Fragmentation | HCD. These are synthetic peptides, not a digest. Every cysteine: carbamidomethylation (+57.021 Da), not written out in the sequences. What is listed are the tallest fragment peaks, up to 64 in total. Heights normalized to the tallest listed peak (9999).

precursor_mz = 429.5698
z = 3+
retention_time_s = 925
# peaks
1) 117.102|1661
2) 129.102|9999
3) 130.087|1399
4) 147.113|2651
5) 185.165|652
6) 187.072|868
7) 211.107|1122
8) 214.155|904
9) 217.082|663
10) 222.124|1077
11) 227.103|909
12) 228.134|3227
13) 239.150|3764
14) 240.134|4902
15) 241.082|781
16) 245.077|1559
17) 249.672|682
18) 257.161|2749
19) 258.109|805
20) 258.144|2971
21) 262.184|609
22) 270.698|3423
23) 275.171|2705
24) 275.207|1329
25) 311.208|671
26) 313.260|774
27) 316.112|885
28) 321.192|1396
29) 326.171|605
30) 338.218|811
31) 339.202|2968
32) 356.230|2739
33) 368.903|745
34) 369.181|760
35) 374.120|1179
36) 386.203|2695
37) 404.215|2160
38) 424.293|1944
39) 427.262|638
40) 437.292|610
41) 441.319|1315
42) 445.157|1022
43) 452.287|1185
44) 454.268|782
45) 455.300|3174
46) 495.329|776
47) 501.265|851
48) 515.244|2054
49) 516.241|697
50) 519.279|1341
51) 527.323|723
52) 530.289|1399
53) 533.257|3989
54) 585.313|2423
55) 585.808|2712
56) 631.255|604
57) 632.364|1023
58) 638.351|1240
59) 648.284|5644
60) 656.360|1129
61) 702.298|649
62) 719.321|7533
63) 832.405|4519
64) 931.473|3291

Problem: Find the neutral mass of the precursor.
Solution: 1285.688 Da, the result of (m/z minus 1.00728) times 3.

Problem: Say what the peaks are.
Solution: 147.113 [y1], 275.171 [y2], 404.215 [y3], 533.257 [y4], 648.284 [y5], 719.321 [y6], 832.405 [y7], 931.473 [y8], 530.289 [y9 2+], 228.134 [b2], 356.230 [b3], 455.300 [b4], 129.102 [y1-H2O], 130.087 [y1-NH3], 257.161 [y2-H2O], 258.144 [y2-NH3], 386.203 [y3-H2O], 515.244 [y4-H2O], 631.255 [y5-NH3], 702.298 [y6-NH3], 585.313 [y10-H2O 2+], 585.808 [y10-NH3 2+], 211.107 [b2-NH3], 338.218 [b3-H2O], 339.202 [b3-NH3], 437.292 [b4-H2O], 311.208 [b6-H2O 2+], 187.072 [int(AD)], 217.082 [int(DE-CO)], 245.077 [int(DE)], 258.109 [int(EQ)], 316.112 [int(ADE)], 374.120 [int(DEE)], 445.157 [int(ADEE)]

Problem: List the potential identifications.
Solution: VQKVIADEEQK
ID confidence: 99%